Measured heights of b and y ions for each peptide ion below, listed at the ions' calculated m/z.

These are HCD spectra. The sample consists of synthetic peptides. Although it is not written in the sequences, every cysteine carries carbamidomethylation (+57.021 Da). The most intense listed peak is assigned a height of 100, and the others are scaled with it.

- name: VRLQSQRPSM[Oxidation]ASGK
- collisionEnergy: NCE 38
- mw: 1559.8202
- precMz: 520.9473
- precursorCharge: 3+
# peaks
147.113 = 100 [y1], 204.134 = 98 [y2], 256.177 = 24 [b2], 291.166 = 50 [y3],
362.203 = 13 [y4], 369.261 = 11 [b3], 434.759 = 69 [b7^2+], 497.319 = 22 [b4],
526.802 = 44 [b9^2+], 584.352 = 13 [b5], 600.319 = 48 [b10^2+], 635.838 = 22 [b11^2+],
653.333 = 17 [y12^2+], 679.354 = 43 [b12^2+], 693.324 = 17 [y7], 707.865 = 48 [b13^2+],
712.410 = 17 [b6]

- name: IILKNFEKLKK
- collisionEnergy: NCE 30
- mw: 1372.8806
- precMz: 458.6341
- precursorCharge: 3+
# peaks
147.113 = 11 [y1], 227.175 = 20 [b2], 258.697 = 1 [y4^2+], 275.208 = 5 [y2],
388.292 = 5 [y3], 453.774 = 5 [y7^2+], 516.387 = 7 [y4], 517.821 = 31 [y8^2+],
574.364 = 100 [y9^2+], 630.906 = 39 [y10^2+], 645.429 = 3 [y5], 792.498 = 5 [y6],
906.541 = 19 [y7], 986.603 = 2 [b8], 1034.636 = 4 [y8]

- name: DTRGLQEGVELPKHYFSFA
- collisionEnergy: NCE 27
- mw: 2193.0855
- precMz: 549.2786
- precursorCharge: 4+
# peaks
217.082 = 6 [b2], 237.123 = 16 [y2], 272.148 = 11 [b5^2+], 324.155 = 6 [y3],
336.177 = 30 [b6^2+], 373.183 = 4 [b3], 400.698 = 18 [b7^2+], 429.209 = 5 [b8^2+],
430.204 = 9 [b4], 471.224 = 3 [y4], 478.743 = 4 [b9^2+], 498.751 = 7 [y8^2+],
543.289 = 68 [b5], 551.275 = 7 [y14^3+], 555.293 = 8 [y9^2+], 575.297 = 3 [b15^3+],
619.814 = 19 [y10^2+], 624.320 = 2 [b16^3+], 648.333 = 3 [b12^2+], 653.330 = 18 [b17^3+],
660.011 = 12 [y17^3+], 669.348 = 19 [y11^2+], 671.347 = 28 [b6], 693.693 = 7 [y18^3+],
697.859 = 85 [y12^2+], 762.380 = 100 [y13^2+], 780.910 = 3 [b14^2+], 800.390 = 4 [b7],
826.409 = 5 [y14^2+], 857.411 = 7 [b8], 996.494 = 14 [y8], 1109.578 = 3 [y9]

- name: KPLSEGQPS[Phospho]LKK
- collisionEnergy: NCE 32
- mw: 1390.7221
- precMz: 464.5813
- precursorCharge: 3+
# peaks
147.113 = 35 [y1], 226.155 = 29 [b2], 275.208 = 21 [y2], 306.671 = 6 [b6^2+],
326.675 = 16 [y5^2+], 339.239 = 29 [b3], 370.701 = 7 [b7^2+], 388.292 = 4 [y3],
426.271 = 32 [b4], 612.335 = 100 [b6], 652.343 = 13 [y5], 740.394 = 41 [b7]

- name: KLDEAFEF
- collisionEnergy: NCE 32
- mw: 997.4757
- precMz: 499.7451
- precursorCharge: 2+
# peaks
166.086 = 100 [y1], 242.186 = 2 [b2], 295.129 = 3 [y2], 357.213 = 8 [b3],
486.256 = 9 [b4], 557.293 = 36 [b5], 704.361 = 34 [b6], 833.404 = 21 [b7]

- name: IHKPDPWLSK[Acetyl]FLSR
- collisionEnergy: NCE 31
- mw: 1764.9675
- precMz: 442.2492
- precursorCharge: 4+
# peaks
175.119 = 23 [y1], 188.121 = 2 [y3^2+], 251.150 = 29 [b2], 261.655 = 2 [y4^2+],
262.151 = 56 [y2], 296.166 = 2 [b5^2+], 346.708 = 2 [y5^2+], 375.235 = 94 [y3],
379.245 = 3 [b3], 437.732 = 23 [b7^2+], 494.274 = 30 [b8^2+], 522.303 = 100 [y4],
537.790 = 11 [b9^2+], 591.325 = 10 [b5], 622.843 = 7 [b10^2+], 692.409 = 12 [y5],
779.441 = 7 [y6], 874.457 = 10 [b7]

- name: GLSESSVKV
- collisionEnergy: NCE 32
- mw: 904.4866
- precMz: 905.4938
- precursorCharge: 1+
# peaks
171.113 = 12 [b2], 246.181 = 100 [y2], 258.145 = 22 [b3], 345.250 = 31 [y3],
387.187 = 17 [b4], 432.282 = 34 [y4], 474.219 = 16 [b5], 519.314 = 48 [y5],
561.251 = 31 [b6], 648.356 = 13 [y6], 660.320 = 22 [b7], 735.388 = 29 [y7],
788.415 = 8 [b8]

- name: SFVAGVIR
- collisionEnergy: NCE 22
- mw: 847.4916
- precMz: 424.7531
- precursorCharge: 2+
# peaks
175.119 = 2 [y1], 235.108 = 83 [b2], 288.203 = 3 [y2], 307.703 = 14 [y6^2+],
334.176 = 29 [b3], 381.237 = 2 [y7^2+], 387.271 = 3 [y3], 405.213 = 6 [b4],
444.293 = 48 [y4], 515.330 = 98 [y5], 614.398 = 100 [y6]

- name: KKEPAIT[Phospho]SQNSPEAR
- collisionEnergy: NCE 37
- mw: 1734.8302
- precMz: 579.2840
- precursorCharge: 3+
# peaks
129.102 = 100 [b2^2+], 175.119 = 21 [y1], 236.629 = 20 [y4^2+], 246.156 = 46 [y2],
257.197 = 12 [b2], 375.199 = 11 [y3], 386.240 = 10 [b3], 472.251 = 86 [y4],
554.330 = 14 [b5], 559.283 = 58 [y5], 667.414 = 16 [b6], 673.326 = 91 [y6],
801.385 = 26 [y7], 888.417 = 17 [y8]